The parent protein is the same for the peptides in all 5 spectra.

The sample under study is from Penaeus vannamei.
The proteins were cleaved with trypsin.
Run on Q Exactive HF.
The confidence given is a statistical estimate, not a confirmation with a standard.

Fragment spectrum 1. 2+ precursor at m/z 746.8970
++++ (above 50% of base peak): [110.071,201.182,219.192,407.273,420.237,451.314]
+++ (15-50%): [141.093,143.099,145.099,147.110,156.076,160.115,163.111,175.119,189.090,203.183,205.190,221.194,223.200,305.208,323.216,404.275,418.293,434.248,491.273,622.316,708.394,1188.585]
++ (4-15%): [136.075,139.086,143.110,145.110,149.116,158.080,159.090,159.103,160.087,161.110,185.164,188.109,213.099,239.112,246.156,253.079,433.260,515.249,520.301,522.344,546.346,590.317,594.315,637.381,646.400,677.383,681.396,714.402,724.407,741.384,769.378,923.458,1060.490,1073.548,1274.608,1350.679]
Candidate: [iTRAQ8plex]-DAMFSGEK[iTRAQ8plex], probability 0.99
What each peak is: whole tag at 305.208; b1 at 420.237; y1 at 451.314; b2 at 491.273; a3 at 594.315; b3 at 622.316; y3 at 637.381; y4 at 724.407; a4 at 741.384; b4 at 769.378; y7 at 1073.548

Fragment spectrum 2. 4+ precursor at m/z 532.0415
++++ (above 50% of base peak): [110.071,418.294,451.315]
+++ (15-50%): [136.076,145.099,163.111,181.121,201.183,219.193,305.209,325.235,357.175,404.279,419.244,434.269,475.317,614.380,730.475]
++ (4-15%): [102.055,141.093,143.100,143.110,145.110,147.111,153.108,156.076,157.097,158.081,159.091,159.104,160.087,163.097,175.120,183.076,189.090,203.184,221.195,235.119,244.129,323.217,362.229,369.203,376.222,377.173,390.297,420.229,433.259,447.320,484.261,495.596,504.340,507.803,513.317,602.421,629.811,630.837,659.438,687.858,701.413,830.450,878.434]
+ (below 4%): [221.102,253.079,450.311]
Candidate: [iTRAQ8plex]-LLAGAHFMDNHYK[iTRAQ8plex], probability 0.99
What each peak is: immonium H at 110.071; immonium Y at 136.076; whole tag at 305.209; y3^2 at 376.222; a1 at 390.297; b1 at 418.294; b6^2 at 434.269; y1 at 451.315; b7^2 at 507.803; b3 at 602.421; y2 at 614.380; y7^2 at 629.811; b9^2 at 630.837; b4 at 659.438; b10^2 at 687.858; b5 at 730.475

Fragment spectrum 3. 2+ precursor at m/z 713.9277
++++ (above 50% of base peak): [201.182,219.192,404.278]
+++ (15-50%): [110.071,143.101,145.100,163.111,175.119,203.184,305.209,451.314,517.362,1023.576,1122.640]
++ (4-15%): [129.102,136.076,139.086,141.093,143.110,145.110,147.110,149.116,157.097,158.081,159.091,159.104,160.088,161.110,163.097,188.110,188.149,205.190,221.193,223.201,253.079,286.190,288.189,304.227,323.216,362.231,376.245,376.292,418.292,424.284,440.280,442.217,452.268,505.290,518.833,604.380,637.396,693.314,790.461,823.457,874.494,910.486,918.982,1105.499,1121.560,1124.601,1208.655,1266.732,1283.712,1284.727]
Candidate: [iTRAQ8plex]-VISGEWK[iTRAQ8plex], probability 0.95
What each peak is: immonium W at 159.091; whole tag at 305.209; b1 at 404.278; y1 at 451.314; b2 at 517.362; y2 at 637.396; b5 at 790.461; y4 at 823.457; y5 at 910.486; y6 at 1023.576

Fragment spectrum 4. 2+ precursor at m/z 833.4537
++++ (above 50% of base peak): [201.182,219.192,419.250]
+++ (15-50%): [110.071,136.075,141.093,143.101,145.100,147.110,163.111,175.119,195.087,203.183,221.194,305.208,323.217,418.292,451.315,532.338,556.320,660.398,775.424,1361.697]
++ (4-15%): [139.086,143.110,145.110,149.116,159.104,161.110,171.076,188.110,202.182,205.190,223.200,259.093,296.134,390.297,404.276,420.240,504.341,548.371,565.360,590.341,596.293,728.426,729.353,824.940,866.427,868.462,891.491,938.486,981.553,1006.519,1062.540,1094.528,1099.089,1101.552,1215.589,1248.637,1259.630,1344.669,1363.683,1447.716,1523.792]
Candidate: [iTRAQ8plex]-NLQDYYNK[iTRAQ8plex], probability 0.99
What each peak is: immonium Y at 136.075; b1 at 419.250; y1 at 451.315; a2 at 504.341; b2 at 532.338; y2 at 565.360; b3 at 660.398; y3 at 728.426; b4 at 775.424; p-NH3^2 at 824.940; y4 at 891.491; b5 at 938.486; y5 at 1006.519; b6 at 1101.552; b7 at 1215.589

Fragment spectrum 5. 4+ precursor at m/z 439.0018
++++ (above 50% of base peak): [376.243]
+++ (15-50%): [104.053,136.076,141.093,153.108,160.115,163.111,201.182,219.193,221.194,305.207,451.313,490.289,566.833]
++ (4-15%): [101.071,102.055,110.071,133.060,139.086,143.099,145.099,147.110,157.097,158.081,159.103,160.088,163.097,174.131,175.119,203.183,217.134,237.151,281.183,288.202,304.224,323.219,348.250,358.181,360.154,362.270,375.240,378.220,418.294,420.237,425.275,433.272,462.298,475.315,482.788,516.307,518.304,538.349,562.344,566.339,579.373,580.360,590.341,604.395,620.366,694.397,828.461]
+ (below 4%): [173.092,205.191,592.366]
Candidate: [iTRAQ8plex]-ANMPADK[iTRAQ8plex]LER, probability 0.99
What each peak is: immonium E at 102.055; immonium M at 104.053; y1 at 175.119; a1 at 348.250; b1 at 376.243; y7^3 at 378.220; y4^2 at 425.275; a2 at 462.298; y5^2 at 482.788; b2 at 490.289; y6^2 at 518.304; y7^2 at 566.833

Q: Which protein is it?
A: Glucose-6-phosphate isomerase (C7M84_016420, A0A423SN06).

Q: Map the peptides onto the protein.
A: NLQDYYNK (38-45), DAMFSGEK (109-116), VISGEWK (163-169), LLAGAHFMDNHYK (322-334), ANMPADKLER (478-487).

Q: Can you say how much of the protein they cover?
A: Together they cover 46 out of 579 residues (8%).